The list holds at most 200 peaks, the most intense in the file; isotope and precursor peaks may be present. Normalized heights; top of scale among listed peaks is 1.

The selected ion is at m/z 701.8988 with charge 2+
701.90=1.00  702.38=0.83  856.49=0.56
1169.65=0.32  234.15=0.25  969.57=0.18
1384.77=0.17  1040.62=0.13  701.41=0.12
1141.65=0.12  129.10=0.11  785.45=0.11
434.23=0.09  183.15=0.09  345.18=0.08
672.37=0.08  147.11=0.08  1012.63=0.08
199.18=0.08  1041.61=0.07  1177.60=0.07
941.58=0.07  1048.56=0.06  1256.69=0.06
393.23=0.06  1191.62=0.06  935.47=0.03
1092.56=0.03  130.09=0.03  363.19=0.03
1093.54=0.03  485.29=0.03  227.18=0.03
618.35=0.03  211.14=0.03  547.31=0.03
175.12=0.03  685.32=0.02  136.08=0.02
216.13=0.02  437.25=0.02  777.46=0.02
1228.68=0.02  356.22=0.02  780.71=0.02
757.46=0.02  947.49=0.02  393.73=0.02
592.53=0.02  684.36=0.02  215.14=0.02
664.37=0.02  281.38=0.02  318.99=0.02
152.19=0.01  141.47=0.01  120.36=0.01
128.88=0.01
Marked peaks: 129.10: y1-H2O; 130.09: y1-NH3; 147.11: y1; 199.18: internal LL-CO; 216.13: y2-H2O; 227.18: internal LL; 234.15: y2; 345.18: y3-H2O; 363.19: y3; 393.23: b7²⁺; 434.23: y4; 485.29: b9²⁺; 547.31: y5; 618.35: y6; 672.37: b6; 701.90: precursor²⁺; 757.46: a7; 785.45: b7; 856.49: b8; 941.58: a9; 969.57: b9; 1040.62: b10; 1169.65: b11; 1228.68: y12-H2O; 1256.69: b12
Ranking:
1. RATTELLALAESK, probability 99%
Precursor mass error: +0.2 ppm; Share of listed intensity explained: 62%; Neutral mass: 1401.783 Da

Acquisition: The study covers Spodoptera frugiperda and Trichoplusia ni. Recorded for this sample: strain: High Five; material: cells; extract: tryptic peptides, high pH reversed-phase prefractionated; method: MaxQuant Andromeda peak list, HCD FTMS. The enzyme used for digestion was trypsin. The peak lists were processed by MaxQuant, which moves fragments of known charge to their 1+ m/z.